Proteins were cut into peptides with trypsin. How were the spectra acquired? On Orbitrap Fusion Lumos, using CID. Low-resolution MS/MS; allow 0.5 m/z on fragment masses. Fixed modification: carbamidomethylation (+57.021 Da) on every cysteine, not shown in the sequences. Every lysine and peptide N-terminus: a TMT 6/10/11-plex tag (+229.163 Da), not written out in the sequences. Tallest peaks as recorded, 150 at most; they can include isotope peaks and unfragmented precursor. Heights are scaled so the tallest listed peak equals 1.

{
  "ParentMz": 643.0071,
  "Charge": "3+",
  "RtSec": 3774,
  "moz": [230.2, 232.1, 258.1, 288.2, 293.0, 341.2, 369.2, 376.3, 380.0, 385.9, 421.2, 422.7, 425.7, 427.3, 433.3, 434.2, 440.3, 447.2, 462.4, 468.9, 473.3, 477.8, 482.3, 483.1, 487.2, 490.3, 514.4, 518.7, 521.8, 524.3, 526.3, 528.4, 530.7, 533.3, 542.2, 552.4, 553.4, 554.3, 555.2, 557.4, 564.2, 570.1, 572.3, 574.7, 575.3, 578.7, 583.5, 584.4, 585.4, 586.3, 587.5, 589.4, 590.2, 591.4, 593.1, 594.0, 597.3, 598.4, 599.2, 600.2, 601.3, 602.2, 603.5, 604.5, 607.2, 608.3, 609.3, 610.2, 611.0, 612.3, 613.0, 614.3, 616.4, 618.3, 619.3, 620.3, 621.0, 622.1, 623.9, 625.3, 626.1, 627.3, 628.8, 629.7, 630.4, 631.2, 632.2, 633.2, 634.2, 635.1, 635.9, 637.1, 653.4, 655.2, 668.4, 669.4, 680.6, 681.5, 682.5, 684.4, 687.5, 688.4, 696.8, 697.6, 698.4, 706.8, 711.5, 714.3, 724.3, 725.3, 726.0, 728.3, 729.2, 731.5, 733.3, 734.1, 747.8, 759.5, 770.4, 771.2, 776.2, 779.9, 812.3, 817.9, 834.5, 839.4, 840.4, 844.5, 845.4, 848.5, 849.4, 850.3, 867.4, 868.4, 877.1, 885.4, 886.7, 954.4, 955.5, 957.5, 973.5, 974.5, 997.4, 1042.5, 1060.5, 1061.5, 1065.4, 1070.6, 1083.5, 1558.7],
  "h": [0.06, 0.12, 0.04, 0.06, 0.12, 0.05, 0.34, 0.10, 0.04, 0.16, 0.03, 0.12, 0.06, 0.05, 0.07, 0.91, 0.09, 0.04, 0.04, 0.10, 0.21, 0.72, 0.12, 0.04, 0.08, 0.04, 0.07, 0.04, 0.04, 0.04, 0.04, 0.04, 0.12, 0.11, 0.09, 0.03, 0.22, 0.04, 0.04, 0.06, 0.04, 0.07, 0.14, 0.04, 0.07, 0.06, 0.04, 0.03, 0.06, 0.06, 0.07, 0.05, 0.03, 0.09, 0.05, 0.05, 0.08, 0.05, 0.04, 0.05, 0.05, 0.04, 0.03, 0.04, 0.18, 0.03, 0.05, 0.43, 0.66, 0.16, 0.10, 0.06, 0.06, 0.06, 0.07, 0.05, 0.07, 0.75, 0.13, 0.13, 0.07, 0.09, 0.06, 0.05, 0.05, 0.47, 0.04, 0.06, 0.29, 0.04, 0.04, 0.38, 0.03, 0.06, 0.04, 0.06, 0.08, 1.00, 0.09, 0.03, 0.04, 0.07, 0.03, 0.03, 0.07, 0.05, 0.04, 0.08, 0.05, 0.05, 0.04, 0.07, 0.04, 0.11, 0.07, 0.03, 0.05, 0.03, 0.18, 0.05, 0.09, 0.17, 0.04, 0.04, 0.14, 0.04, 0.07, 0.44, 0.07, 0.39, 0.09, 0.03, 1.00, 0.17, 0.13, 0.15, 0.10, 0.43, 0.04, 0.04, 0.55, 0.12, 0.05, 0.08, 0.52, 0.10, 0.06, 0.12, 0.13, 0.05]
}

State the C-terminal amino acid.
Arginine [R].

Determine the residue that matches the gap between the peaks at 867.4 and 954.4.
Peak-to-peak difference 87.0; matches serine (S), residue mass 87.0.

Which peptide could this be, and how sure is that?
PLIGAYESPCQLHGR (99%)

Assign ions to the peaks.
232.1 y2 | 369.2 y3 | 482.3 y4 | 610.2 y5 | 770.4 y6 | 385.9 y6^2 | 867.4 y7 | 434.2 y7^2 | 954.4 y8 | 477.8 y8^2 | 1083.5 y9 | 542.2 y9^2 | 623.9 y10^2 | 440.3 b2 | 553.4 b3 | 681.5 b5 | 844.5 b6 | 422.7 b6^2 | 973.5 b7 | 1060.5 b8 | 530.7 b8^2 | 1558.7 b12 | 779.9 b12^2 | 848.5 b13^2 | 877.1 b14^2 | 468.9 y8-H2O^2 | 533.3 y9-H2O^2 | 1042.5 b8-H2O | 714.3 b11-H2O^2 | 637.1 precursor-H2O^3 | 483.1 y4 M+1 | 554.3 b3 M+1 | 682.5 b5 M+1 | 845.4 b6 M+1 | 868.4 y7 M+1 | 974.5 b7 M+1 | 1061.5 b8 M+1

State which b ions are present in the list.
b2, b3, b5, b6, b7, b8, b12, b13 and b14.